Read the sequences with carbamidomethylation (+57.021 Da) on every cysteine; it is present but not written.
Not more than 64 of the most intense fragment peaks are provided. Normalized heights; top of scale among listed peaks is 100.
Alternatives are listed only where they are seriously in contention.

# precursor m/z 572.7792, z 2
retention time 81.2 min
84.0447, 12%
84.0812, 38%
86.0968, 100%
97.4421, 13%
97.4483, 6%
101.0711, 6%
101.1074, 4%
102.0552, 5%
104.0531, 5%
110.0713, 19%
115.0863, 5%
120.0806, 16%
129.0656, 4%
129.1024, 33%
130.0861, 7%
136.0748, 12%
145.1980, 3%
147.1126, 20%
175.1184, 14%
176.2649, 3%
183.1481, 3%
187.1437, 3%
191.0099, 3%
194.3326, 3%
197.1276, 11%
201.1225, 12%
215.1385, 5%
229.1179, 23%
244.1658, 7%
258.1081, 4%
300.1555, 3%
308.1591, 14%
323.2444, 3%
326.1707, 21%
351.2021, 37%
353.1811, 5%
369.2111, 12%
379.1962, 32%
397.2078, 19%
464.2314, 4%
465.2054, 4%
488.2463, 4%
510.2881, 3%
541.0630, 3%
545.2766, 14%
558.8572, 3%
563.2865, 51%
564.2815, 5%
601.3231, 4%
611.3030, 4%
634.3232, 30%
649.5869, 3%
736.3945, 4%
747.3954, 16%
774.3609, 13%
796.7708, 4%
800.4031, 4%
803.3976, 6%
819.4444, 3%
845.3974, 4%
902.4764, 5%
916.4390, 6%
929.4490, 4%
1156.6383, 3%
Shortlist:
1) IDAAYFETSK (99%)
PTMs: none | Formula: C52H77N11O18 | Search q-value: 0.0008
Peak assignments: 84.0447: imm. E-H2O | 84.0812: imm. K-NH3 | 86.0968: imm. L/I | 101.1074: imm. K | 102.0552: imm. E | 120.0806: imm. F | 129.1024: y1-H2O | 130.0861: y1-NH3 | 136.0748: imm. Y | 147.1126: y1 | 201.1225: a2 | 229.1179: b2 | 258.1081: internal DAA | 300.1555: b3 | 353.1811: b4-H2O | 464.2314: y4 | 611.3030: y5 | 774.3609: y6 | 845.3974: y7 | 916.4390: y8

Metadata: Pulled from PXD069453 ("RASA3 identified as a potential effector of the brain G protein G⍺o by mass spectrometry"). The sample derives from Mus musculus. Experimental condition: material: whole brain lysate immunoprecipitate; treatment: control IgG IP; extract: gel plug in-gel tryptic digest. The digest was prepared with trypsin. Fragmentation: HCD; instrument: Q Exactive Plus.